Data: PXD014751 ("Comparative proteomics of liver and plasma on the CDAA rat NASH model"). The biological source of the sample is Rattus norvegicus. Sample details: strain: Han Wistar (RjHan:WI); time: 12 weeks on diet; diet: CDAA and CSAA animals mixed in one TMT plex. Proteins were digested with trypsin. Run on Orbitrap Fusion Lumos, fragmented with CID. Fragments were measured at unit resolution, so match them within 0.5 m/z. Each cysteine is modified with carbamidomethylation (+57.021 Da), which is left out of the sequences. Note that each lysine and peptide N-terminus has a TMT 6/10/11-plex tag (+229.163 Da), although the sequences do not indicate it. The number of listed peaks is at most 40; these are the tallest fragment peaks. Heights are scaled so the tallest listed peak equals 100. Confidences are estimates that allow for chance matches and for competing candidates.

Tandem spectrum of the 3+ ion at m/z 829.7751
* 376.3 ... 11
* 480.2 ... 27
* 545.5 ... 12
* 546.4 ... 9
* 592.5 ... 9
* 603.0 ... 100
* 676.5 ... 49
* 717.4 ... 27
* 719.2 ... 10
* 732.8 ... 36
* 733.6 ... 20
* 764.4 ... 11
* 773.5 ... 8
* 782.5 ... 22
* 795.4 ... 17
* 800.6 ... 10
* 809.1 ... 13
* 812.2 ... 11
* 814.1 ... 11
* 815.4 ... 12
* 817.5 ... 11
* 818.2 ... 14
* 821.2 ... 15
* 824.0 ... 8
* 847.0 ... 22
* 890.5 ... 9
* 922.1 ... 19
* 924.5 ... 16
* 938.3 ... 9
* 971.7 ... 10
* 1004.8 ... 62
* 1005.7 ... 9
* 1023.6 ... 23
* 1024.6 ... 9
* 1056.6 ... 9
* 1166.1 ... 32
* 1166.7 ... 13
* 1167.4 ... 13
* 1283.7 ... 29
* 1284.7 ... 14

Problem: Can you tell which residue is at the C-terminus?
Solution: Arginine (R)

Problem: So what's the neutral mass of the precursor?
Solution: With 1.00728 as the proton mass, (m/z − 1.00728) × 3 = 2486.303 Da.

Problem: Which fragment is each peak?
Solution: 480.2 is y4, 795.4 is y7 +SLD, 924.5 is y8 +E, 1023.6 is y9 +V, 1283.7 is y11 +FI, 764.4 is y13^2 +ED, 545.5 is b6^2, 603.0 is b7^2 +D, 676.5 is b8^2 +F, 732.8 is b9^2 +I, 782.5 is b10^2 +V, 847.0 is b11^2 +E, 890.5 is b12^2 +S, 1004.8 is b14^2 +LD, 773.5 is b10-18^2, 938.3 is b13-18^2, 824.0 is precursor-18^3, 1024.6 is y9+i, 1284.7 is y11+i

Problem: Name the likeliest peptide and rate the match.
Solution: TNKGTEDFIVESLDASFR, 99%

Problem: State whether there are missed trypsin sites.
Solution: 1: after K3.